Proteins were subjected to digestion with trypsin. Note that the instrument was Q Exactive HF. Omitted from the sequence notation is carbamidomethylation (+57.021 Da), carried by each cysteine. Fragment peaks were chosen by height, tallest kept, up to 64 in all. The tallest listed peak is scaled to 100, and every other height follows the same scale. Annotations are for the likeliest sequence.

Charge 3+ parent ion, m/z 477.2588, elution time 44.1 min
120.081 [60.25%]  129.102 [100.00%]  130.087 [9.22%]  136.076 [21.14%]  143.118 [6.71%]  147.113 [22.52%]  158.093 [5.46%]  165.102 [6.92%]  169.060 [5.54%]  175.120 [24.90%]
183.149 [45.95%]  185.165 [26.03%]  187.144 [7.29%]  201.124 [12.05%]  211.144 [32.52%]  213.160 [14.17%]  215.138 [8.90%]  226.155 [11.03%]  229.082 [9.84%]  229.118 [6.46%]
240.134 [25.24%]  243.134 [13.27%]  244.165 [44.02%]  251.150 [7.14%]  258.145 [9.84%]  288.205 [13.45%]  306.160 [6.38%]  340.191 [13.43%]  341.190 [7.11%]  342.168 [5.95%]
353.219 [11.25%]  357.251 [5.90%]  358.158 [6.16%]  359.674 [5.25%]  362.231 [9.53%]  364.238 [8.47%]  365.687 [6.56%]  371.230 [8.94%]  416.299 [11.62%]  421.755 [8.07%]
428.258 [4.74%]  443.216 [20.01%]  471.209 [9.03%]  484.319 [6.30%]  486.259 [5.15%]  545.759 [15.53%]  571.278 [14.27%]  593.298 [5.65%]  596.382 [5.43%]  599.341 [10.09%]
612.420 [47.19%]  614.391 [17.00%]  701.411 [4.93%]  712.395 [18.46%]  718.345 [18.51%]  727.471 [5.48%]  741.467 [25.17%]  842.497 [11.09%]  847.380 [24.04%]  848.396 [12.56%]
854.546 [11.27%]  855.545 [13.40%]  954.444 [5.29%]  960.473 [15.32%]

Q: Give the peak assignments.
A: 120.081 (immonium F); 240.134 (b2-H2O); 175.120 (y1); 847.380 (y6); 443.216 (y3); 718.345 (y5); 960.473 (y7); 571.278 (y4); 353.219 (b3-H2O); 258.145 (b2); 371.230 (b3); 306.160 (y2); 158.093 (y1-NH3); 359.674 (y5++)

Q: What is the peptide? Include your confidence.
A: EKLVIEFQHMR
How sure: almost certain, 98%
Other possibilities: none